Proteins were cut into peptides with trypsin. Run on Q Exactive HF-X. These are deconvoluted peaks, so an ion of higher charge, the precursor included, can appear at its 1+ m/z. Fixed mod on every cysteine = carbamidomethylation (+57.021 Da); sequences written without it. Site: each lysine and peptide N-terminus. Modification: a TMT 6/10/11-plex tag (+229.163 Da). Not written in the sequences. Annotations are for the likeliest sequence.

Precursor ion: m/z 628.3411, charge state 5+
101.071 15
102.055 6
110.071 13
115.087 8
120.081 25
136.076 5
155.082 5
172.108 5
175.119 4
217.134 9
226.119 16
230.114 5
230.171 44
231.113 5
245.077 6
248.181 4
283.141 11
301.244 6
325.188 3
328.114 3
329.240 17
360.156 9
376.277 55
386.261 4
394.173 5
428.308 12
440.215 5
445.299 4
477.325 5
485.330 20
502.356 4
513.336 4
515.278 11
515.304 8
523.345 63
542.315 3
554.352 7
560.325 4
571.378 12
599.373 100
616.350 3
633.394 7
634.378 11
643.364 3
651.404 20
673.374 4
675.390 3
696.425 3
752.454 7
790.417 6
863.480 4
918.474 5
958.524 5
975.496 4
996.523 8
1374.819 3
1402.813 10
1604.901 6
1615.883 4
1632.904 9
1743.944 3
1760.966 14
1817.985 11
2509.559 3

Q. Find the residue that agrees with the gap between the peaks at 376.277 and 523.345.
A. The spacing comes out at 147.068. That corresponds to phenylalanine (F), residue mass 147.068.

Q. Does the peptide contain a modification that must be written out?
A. No modifications to list.

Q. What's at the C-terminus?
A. K = lysine.

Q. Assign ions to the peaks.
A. y1 +K (376.277), y2 +F (523.345), y3 +Q (651.404), y4 +T (752.454), y6 +DE (996.523), b1 +V (329.240), b2 +V (428.308), b3 +G (485.330), b4 +N (599.373), b5 +P (696.425), b7 +FD (958.524), b9 +SK (1402.813), b11 +TE (1632.904), b12 +Q (1760.966), b13 +G (1817.985), y3-H2O (633.394), y3-NH3 (634.378), y5-H2O (863.480), b11-NH3 (1615.883), b12-NH3 (1743.944), a1 (301.244), a4 (571.378), a9 (1374.819), a11 (1604.901), internal-GP (155.082), internal-PQ (226.119), internal-TQ (230.114), internal-DE (245.077), internal-QGP (283.141), internal-PQV (325.188), internal-PFD (360.156), internal-PQVD (440.215), internal-SK (445.299), internal-DSK-H2O (542.315), internal-DSK (560.325), internal-SKTE (675.390), imm(Q) (101.071), imm(E) (102.055), imm(F) (120.081), intact tag (230.171)

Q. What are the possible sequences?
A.
#1 VVGNPFDSKTEQGPQVDETQFK [0.99]

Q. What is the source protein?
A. Aldehyde dehydrogenase, mitochondrial (ALDH2, P05091), residues 347 to 368.